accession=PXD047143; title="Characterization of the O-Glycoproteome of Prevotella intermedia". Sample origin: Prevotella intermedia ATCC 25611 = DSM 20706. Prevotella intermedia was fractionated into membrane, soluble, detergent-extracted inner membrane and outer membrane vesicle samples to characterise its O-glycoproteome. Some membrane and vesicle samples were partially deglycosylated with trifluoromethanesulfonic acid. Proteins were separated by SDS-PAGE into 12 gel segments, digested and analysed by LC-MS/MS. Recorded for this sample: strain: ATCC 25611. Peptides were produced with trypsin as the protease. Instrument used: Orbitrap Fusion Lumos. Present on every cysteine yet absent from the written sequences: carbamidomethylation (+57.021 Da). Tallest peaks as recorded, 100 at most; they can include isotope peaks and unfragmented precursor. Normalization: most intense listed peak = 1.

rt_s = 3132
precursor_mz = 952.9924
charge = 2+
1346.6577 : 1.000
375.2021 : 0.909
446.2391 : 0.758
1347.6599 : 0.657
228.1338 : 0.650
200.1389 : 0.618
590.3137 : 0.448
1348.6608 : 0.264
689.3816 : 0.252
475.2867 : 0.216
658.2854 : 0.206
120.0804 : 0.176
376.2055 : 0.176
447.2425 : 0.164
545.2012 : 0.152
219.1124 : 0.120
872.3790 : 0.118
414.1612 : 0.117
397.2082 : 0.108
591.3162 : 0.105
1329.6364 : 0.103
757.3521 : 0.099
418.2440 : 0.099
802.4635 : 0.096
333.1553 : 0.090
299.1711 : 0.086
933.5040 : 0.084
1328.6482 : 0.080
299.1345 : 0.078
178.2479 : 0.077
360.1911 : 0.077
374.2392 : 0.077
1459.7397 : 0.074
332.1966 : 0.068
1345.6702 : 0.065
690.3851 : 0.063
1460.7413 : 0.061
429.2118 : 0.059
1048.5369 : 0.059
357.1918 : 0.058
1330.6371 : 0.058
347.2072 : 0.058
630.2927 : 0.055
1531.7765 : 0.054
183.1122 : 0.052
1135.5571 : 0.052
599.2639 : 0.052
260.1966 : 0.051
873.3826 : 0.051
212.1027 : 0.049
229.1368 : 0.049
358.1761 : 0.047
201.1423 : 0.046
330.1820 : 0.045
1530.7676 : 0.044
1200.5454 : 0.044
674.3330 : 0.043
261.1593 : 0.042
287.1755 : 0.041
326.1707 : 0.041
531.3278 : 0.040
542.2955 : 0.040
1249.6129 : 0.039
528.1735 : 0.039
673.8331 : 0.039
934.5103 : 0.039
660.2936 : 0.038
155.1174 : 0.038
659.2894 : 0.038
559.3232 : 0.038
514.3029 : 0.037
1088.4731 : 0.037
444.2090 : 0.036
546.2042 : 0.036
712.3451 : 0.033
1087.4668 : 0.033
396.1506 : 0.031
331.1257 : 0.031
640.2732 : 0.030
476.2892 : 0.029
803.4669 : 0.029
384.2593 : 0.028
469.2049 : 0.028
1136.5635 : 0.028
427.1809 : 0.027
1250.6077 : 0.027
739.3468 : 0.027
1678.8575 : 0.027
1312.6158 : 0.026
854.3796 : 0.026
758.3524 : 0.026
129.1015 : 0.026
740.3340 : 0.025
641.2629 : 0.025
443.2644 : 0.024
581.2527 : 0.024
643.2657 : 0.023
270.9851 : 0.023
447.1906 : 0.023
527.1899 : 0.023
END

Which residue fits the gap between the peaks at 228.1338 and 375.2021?
The two peaks differ by 147.0683; this matches phenylalanine (F), residue mass 147.0684.

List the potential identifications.
NIFAIPNSDMIVN[+0.9840]TNLK
ID confidence: confident

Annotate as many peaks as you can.
y2 260.1966
y3 374.2392
y4 475.2867
y5 590.3137
y6 689.3816
y7 802.4635
y8 933.5040
y9 1048.5369
y10 1135.5571
y11 1249.6129
y12 1346.6577
y12++ 673.8331
y13 1459.7397
y14 1530.7676
b2 228.1338
b3 375.2021
b4 446.2391
b5 559.3232
y1-H2O 129.1015
y12-H2O 1328.6482
y12-NH3 1329.6364
b3-H2O 357.1918
b3-NH3 358.1761
b4-NH3 429.2118
b5-NH3 542.2955
a2 200.1389
a3 347.2072
a4 418.2440
a5 531.3278
int PN 212.1027
int FA 219.1124
int IF 261.1593
int PNS 299.1345
int N[+0.9840]TN 331.1257
int IFA 332.1966
int PNSD 414.1612
int N[+0.9840]TNL 444.2090
int SDMI 447.1906
int PNSDM 545.2012
int PNSDMI 658.2854
imm. F 120.0804
a2 isotope 201.1423
b2 isotope 229.1368
b3 isotope 376.2055
b4 isotope 447.2425
y4 isotope 476.2892
int PNSDM isotope 546.2042
y5 isotope 591.3162
int PNSDMI isotope 659.2894
y12++ isotope 674.3330
y6 isotope 690.3851
y7 isotope 803.4669
y8 isotope 934.5103
y10 isotope 1136.5635
y11 isotope 1250.6077
y12-NH3 isotope 1330.6371
y12 isotope 1347.6599
y12 2nd isotope 1348.6608
y13 isotope 1460.7413
y14 isotope 1531.7765

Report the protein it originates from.
RagB/SusD family nutrient uptake outer membrane protein (CTM46_03475, A0A2D3LMG8), residues 527 to 543; it is shared, with other genes numbering 3.

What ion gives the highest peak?
The identity of the m/z 1346.6577 peak is y12: the last 12 residues (PNSDMIVNTNLK), charge 1+.

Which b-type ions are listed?
b2, b3, b4 and b5.